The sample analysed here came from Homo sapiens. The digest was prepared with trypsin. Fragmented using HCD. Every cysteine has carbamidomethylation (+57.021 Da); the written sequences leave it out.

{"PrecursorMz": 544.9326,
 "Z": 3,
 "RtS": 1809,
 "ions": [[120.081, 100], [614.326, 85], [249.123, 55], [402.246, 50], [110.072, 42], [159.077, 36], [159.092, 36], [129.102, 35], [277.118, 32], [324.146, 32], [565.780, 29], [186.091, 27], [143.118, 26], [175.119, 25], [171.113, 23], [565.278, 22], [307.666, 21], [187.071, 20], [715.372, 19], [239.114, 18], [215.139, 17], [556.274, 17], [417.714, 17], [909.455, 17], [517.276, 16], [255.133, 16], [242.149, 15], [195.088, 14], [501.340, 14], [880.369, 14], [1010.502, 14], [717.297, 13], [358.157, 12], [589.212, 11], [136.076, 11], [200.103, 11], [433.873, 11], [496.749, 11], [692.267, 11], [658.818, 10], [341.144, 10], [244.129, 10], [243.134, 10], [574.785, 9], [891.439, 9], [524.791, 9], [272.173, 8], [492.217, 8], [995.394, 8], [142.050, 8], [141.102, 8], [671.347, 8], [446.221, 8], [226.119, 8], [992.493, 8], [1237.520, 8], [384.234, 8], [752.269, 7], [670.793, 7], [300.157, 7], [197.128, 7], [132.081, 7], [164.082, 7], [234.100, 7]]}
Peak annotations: imm. H at 110.07, a2 at 159.08, imm. W at 159.09, y1 at 175.12, b2 at 187.07, internal GH at 195.09, internal HT at 239.11, b3 at 300.16, y5 2+ at 307.67, internal WH at 324.15, internal PDQ at 341.14, y3-H2O at 384.23, y3 at 402.25, y7-H2O 2+ at 417.71, y8-H2O 2+ at 446.22, y9-H2O 2+ at 496.75, y4 at 517.28, y10-H2O 2+ at 565.28, y10-H2O 2+ 13C at 565.78, y5 at 614.33, y6 at 715.37, y8-H2O at 891.44, y8 at 909.46, y9-H2O at 992.49, y9 at 1010.50
Sequences that fit:
1) N(+0.98)ALWHTGHTPDQVR - secure
Modifications: deamidation on N1; Calculated mass: 1631.7805 Da; Explained intensity: 48%; Cleavages seen: 9 of 13; Organism: Homo sapiens; Order not fixed by the main ion series: N1-A2, W4-H5, G7-H8, Q12-V13